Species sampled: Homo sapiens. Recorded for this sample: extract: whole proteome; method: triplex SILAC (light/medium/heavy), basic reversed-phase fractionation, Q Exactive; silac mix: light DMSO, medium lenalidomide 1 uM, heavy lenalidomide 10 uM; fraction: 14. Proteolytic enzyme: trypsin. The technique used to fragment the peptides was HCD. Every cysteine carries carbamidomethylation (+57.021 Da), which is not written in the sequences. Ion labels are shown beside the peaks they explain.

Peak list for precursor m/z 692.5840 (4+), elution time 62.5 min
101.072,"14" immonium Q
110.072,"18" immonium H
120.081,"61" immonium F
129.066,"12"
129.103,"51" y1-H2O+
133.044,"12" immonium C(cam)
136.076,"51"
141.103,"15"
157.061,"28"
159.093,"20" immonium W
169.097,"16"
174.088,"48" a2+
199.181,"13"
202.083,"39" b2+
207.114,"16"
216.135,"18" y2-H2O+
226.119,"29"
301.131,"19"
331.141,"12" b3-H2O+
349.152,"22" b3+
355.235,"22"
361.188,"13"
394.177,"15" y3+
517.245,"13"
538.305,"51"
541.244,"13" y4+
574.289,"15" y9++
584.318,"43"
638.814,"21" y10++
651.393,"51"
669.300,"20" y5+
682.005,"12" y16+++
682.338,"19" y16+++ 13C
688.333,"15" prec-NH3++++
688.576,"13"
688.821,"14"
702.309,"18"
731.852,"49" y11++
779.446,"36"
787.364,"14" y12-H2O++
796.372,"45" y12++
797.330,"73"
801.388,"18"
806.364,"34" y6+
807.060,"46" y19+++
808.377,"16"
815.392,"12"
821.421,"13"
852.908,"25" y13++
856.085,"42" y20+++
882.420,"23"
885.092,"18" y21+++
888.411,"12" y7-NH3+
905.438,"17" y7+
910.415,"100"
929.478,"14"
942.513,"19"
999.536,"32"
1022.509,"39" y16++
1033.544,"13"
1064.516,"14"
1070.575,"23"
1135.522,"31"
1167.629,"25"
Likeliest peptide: NSFCSKPEILEWENKVHQFCSK
Confidence in the match: confident, 99%
Modified residues: only the fixed ones; Theoretical neutral mass: 2766.2894 Da; Share of listed intensity explained: 47%; Precursor neutral mass: 2766.307 Da; Stretches of unproven order: C4-K6, P7-I9, N14-K15, C20-K22